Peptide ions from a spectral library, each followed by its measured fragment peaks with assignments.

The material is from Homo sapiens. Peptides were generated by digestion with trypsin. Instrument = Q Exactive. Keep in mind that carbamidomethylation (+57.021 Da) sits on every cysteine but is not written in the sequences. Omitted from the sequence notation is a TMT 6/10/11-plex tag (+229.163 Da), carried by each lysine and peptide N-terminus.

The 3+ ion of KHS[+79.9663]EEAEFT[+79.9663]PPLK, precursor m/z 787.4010
110.071 <13.3> "immonium H"
112.087 <3.1>
115.086 <3.4>
116.070 <2.8>
120.081 <8.3> "immonium F"
136.076 <11.4>
153.102 <4.4>
155.081 <3.1>
157.132 <6.9>
158.129 <3.9>
159.133 <8.8>
169.133 <2.9>
175.118 <10.9>
175.156 <9.0>
176.159 <17.4>
181.097 <8.7>
183.149 <2.7>
188.160 <15.7>
197.128 <3.6>
199.108 <2.9>
209.091 <3.1>
226.118 <3.3>
229.166 <2.7>
230.170 <100.0> "intact tag"
247.196 <4.6>
248.180 <26.8>
280.220 <6.7>
289.206 <4.4>
293.709 <4.7> "y3 2+"
299.191 <3.2>
300.171 <2.6>
313.242 <2.5>
317.202 <6.3>
330.269 <2.8>
331.218 <4.4>
342.235 <7.9> "y4 2+"
343.253 <2.5>
348.749 <3.8>
359.213 <6.3>
362.747 <5.0> "b2 2+"
376.275 <50.5> "y1"
376.299 <3.2>
397.257 <10.4> "b3-H3PO4 2+"
447.782 <5.5>
457.288 <3.7> "y6-H3PO4 2+"
461.779 <9.5> "b4-H3PO4 2+"
470.785 <3.0>
473.328 <12.6>
489.359 <13.4> "y2"
496.276 <2.6>
512.302 <9.8>
521.307 <3.3>
526.301 <14.2> "b5-H3PO4 2+"
535.306 <3.1>
547.821 <5.1>
559.434 <2.8> "a1"
561.816 <8.0> "b6-H3PO4 2+"
570.824 <3.7>
575.286 <3.7> "b5 2+"
586.412 <49.2> "y3"
587.423 <12.8> "b1"
592.259 <11.2>
603.402 <3.5>
612.339 <8.1>
621.351 <2.5>
626.339 <19.9> "b7-H3PO4 2+"
635.343 <9.9>
661.281 <6.4>
662.283 <6.6>
683.464 <49.5> "y4"
685.875 <3.9>
701.362 <2.9>
722.083 <6.0>
724.487 <3.9> "b2"
732.389 <3.6>
737.407 <3.0>
738.410 <26.7>
741.392 <14.0>
747.344 <3.1>
747.411 <19.6>
750.398 <5.4>
766.502 <6.6> "y5-H3PO4"
771.370 <2.7>
776.488 <2.8>
793.504 <2.9> "b3-H3PO4"
813.537 <6.4>
823.535 <4.2>
862.446 <3.3>
913.568 <4.1> "y6-H3PO4"
987.463 <2.8>
1004.061 <7.7>
1051.588 <2.6> "b5-H3PO4"
1061.536 <2.7>
1087.553 <3.2>
1251.670 <3.0> "b7-H3PO4"
1317.536 <2.5>
1317.690 <5.0>
1325.647 <2.7>
1335.694 <2.8>
1336.701 <5.9>
Estimated probability: 99%

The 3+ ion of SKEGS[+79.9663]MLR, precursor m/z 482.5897
110.071 <4.9>
112.087 <14.9> "immonium R-NH3"
113.071 <3.6>
115.086 <10.4>
116.071 <17.0>
120.081 <3.6>
156.113 <7.3>
157.108 <4.2> "y1-H2O"
158.092 <23.1> "y1-NH3"
158.129 <4.7>
158.136 <3.2>
175.119 <74.4> "y1"
175.156 <9.0>
176.160 <14.3>
182.092 <4.9>
188.159 <14.4>
222.144 <5.6>
230.170 <75.7> "intact tag"
247.197 <5.2>
248.180 <16.6>
263.668 <3.0>
270.169 <7.4>
270.670 <100.0>
271.177 <6.9> "y2-NH3"
284.668 <5.6>
285.694 <5.6>
288.203 <6.1> "y2"
293.123 <3.0>
317.201 <6.7> "b1"
319.197 <13.0>
323.736 <7.6>
328.867 <4.5>
331.217 <8.8>
334.225 <3.0>
337.734 <4.5> "b2 2+"
344.249 <4.5>
374.259 <3.6>
375.273 <3.1>
376.275 <43.7>
388.257 <7.5>
402.255 <15.2> "b3 2+"
414.235 <4.0>
419.243 <6.1> "y3"
430.765 <13.5> "b4 2+"
443.282 <7.5>
445.297 <3.3>
449.932 <36.5> "p-H3PO4 3+"
455.935 <25.3>
460.285 <7.4>
465.277 <18.4> "b5-H3PO4 2+"
470.275 <5.3>
471.276 <46.8>
472.326 <4.4>
473.328 <51.6>
474.281 <16.2>
486.797 <20.5>
492.796 <13.0>
516.298 <5.9> "y7-H3PO4 2+"
516.799 <47.4>
517.335 <3.5>
524.339 <21.2>
525.804 <7.3>
530.797 <24.6> "b6-H3PO4 2+"
539.804 <6.3>
545.286 <18.8> "y5-H3PO4"
559.812 <10.8>
563.296 <4.1>
568.329 <15.1>
569.378 <3.5>
570.381 <26.7>
573.339 <8.7>
580.824 <4.3>
586.819 <8.2>
587.321 <12.7>
595.331 <27.9>
595.831 <55.5>
604.335 <10.6>
604.836 <22.3>
618.382 <3.7>
645.376 <5.1>
646.378 <6.0>
667.432 <9.3>
674.330 <6.7> "y6-H3PO4"
772.421 <4.6>
826.460 <4.5>
827.464 <8.5>
874.462 <6.4>
902.463 <4.7>
903.460 <6.9>
960.496 <3.0>
961.494 <5.3>
988.548 <5.2>
1014.499 <8.3>
1016.503 <7.5>
1017.525 <3.8>
1031.527 <17.4>
1033.526 <27.0>
1035.530 <12.3>
1049.540 <3.0>
1051.544 <6.4>
Estimated probability: 99%

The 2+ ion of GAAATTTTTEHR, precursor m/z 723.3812
110.071 <80.2> "immonium H"
114.070 <14.8>
131.467 <15.1>
147.866 <14.1>
175.119 <88.3> "y1"
175.125 <18.7>
186.881 <15.9>
188.159 <17.3>
224.138 <15.5>
230.170 <60.4> "intact tag"
267.109 <18.4> "int EH"
273.794 <14.3>
278.030 <16.5>
287.192 <21.2> "b1"
294.168 <20.3> "y2-H2O"
295.152 <16.8> "y2-NH3"
312.179 <100.0> "y2"
330.234 <31.7> "a2"
358.229 <52.2> "b2"
385.512 <15.9>
407.199 <15.2>
429.265 <44.0> "b3"
432.535 <15.3>
500.305 <36.2> "b4"
601.351 <22.4> "b5"
702.400 <27.0> "b6"
747.642 <22.6>
803.445 <20.7> "b7"
886.481 <23.4> "b8-H2O"
1243.602 <21.2>
1270.614 <22.4>
1287.636 <25.1>
1288.638 <42.5>
1289.623 <19.3>
1291.736 <19.4>
Estimated probability: 99%